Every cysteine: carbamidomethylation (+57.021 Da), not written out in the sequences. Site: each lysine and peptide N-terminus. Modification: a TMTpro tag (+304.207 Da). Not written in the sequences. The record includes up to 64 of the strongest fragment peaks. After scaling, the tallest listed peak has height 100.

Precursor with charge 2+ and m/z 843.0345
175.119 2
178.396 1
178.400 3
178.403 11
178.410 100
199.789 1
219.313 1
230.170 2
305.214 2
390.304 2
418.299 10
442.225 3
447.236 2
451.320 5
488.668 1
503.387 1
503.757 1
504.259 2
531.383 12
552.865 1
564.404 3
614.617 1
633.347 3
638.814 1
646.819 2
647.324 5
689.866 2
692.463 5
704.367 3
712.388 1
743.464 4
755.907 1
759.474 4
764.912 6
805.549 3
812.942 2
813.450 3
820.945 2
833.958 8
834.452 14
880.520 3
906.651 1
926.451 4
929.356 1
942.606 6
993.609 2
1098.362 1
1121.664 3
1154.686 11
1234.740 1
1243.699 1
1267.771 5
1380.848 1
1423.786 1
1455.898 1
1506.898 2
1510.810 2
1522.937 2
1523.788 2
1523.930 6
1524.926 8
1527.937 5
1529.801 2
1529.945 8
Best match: LLPDHLQLK
Confidence: confident, 99%
Next best: none close
Elemental formula: C66[13C]14H135N15[15N]4O19 | Precursor mass error: +0.7 ppm | Share of listed intensity explained: 25% | Protein: Homocysteine-responsive endoplasmic reticulum-resident ubiquitin-like domain member 2 protein (HERPUD2, Q9BSE4) | Protein positions: 62-70 | Measured neutral mass: 1684.054 Da | Stretches of unproven order: P3-D4
Assigned peaks:
451.320: y1
564.404: y2
692.463: y3
805.549: y4
942.606: y5
1154.686: y7
1267.771: y8
418.299: b1
531.383: b2
743.464: b4
880.520: b5
993.609: b6
1121.664: b7
1234.740: b8
390.304: a1
503.387: a2
305.214: intact tag

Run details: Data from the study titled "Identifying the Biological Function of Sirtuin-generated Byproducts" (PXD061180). Origin (species): Homo sapiens. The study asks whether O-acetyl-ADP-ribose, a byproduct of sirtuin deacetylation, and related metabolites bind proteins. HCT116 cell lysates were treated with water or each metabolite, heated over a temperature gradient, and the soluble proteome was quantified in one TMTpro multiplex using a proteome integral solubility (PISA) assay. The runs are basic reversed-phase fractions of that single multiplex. Recorded for this sample: strain: HCT116; material: cell lysate; extract: soluble fraction after 48-58 °C heat gradient; multiplexed treatments: water control, O-acetyl-ADP-ribose, ADP-ribose, nicotinamide, NAD, AMP (1 mM each). Proteolysis was carried out with trypsin. Acquired on Orbitrap Fusion Lumos with HCD.